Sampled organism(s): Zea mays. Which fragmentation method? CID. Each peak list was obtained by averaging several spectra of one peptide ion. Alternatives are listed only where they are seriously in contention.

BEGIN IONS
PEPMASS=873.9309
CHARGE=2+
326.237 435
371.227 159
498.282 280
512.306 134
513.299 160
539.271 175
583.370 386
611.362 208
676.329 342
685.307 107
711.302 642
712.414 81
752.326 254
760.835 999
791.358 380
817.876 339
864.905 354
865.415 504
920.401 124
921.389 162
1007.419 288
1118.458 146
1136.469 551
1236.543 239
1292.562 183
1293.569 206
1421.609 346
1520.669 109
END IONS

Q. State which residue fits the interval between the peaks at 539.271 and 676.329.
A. The spacing comes out at 137.058. That corresponds to histidine (H), residue mass 137.059.

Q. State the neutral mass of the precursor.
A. By the relation M = (m/z − 1.00728) × 2, M is 1745.847 Da.

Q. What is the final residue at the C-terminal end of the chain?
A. K, lysine.

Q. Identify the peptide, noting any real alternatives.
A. LLVEGVESEDHTYQK (firm)

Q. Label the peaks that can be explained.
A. {"539.271": "y4", "676.329": "y5", "791.358": "y6", "920.401": "y7", "1007.419": "y8", "1136.469": "y9", "1292.562": "y11", "1421.609": "y12", "711.302": "y12(2+)", "1520.669": "y13", "760.835": "y13(2+)", "326.237": "b3", "512.306": "b5", "611.362": "b6", "1118.458": "y9-H2O", "752.326": "y13-NH3(2+)", "583.370": "a6", "864.905": "p-H2O(2+)", "865.415": "p-NH3(2+)", "1293.569": "y11+i"}

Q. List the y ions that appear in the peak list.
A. y4, y5, y6, y7, y8, y9, y11, y12 and y13.

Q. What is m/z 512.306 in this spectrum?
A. m/z: 512.306 | Ion: b5 | Description: the first 5 residues (LLVEG), charge 1+

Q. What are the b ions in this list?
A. b3, b5 and b6.

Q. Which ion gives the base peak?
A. Peak m/z 760.835 -> y13(2+): the last 13 residues (VEGVESEDHTYQK), charge 2+.